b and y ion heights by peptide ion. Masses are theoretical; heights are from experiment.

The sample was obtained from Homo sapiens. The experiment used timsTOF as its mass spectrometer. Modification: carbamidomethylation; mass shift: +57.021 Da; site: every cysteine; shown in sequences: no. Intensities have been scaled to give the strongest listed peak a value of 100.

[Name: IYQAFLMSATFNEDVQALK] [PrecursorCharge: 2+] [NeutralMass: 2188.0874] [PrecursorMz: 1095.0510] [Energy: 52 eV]
mz	INTENSITY	Ion
331.23	100.0	y3
736.40	99.2	b6
260.20	89.0	y2
476.25	89.0	b4
405.21	87.3	b3
459.29	65.2	y4
623.32	63.6	b5
1126.56	58.5	b10
1164.59	54.2	y10
916.47	51.7	y8
1235.63	51.7	y11
558.36	49.1	y5
867.44	46.6	b7
673.39	37.3	y6
1063.54	37.3	y9
802.43	33.1	y7
1322.66	28.8	y12
1453.70	17.8	y13
//

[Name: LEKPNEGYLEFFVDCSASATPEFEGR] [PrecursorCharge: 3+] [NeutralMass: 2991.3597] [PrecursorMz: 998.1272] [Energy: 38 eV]
mz	INTENSITY	Ion
993.46	100.0	y9
713.80	74.8	y13++
734.35	48.2	y6
1079.49	39.4	b19++
734.36	38.5	b12++
906.43	37.6	y8
768.39	36.7	b7
931.45	35.4	b8
783.90	34.1	b13++
660.83	32.3	b11++
1151.53	31.0	y11
1000.46	27.4	b17++
711.37	27.0	b6
361.18	24.8	y3
841.41	24.8	b14++
964.94	23.0	b16++
835.39	22.6	y7
1031.46	22.1	y18++
637.29	21.7	y5
1525.66	19.5	y14
1320.65	16.8	b11
1173.58	15.9	b10
1044.54	15.5	b9
1130.02	9.7	b20++
367.68	8.9	y6++
1426.59	6.2	y13
//

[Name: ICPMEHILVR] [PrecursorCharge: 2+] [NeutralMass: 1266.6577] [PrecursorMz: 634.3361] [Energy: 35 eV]
mz	INTENSITY	Ion
994.55	100.0	y8
881.40	52.1	b7
637.41	45.3	y5
1154.58	40.5	y9
766.46	36.3	y6
387.27	31.1	y3
768.32	31.1	b6
897.50	24.7	y7
500.36	22.1	y4
//

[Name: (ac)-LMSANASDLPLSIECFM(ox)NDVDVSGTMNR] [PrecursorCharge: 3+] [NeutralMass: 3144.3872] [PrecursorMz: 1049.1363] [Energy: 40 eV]
mz	INTENSITY	Ion
879.40	100.0	y8
764.37	47.1	y7
289.16	45.4	y2
578.27	44.8	y5
1093.49	41.9	y10
665.30	39.1	y6
521.25	38.5	y4
420.20	36.2	y3
978.47	23.0	y9
//

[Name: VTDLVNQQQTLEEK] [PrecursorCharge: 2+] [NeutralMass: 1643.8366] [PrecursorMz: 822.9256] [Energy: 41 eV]
mz	INTENSITY	Ion
429.23	100.0	b4
316.15	61.8	b3
642.35	61.1	b6
619.33	60.3	y5
1216.62	55.0	y10
875.45	53.4	y7
747.39	51.9	y6
405.20	45.0	y3
528.30	38.9	b5
770.40	38.9	b7
1117.55	32.8	y9
518.28	20.6	y4
1003.51	16.0	y8
//

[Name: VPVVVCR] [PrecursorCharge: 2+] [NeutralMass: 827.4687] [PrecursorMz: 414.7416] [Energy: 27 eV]
mz	INTENSITY	Ion
632.35	100.0	y5
533.29	68.0	y4
434.22	59.8	y3
729.41	40.2	y6
296.20	16.0	b3
335.15	3.3	y2
//

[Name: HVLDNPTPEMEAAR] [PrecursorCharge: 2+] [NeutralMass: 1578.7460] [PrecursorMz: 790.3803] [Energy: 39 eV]
mz	INTENSITY	Ion
237.13	100.0	b2
904.42	87.0	y8
350.22	84.8	b3
317.19	81.5	y3
577.28	72.8	y5
465.25	71.7	b4
1001.47	69.6	y9
1115.52	58.7	y10
803.37	56.5	y7
777.39	55.4	b7
1343.63	37.0	y12
1003.48	32.6	b9
579.29	28.3	b5
1134.52	21.7	b10
1263.57	21.7	b11
1230.54	20.7	y11
1442.69	9.8	y13
//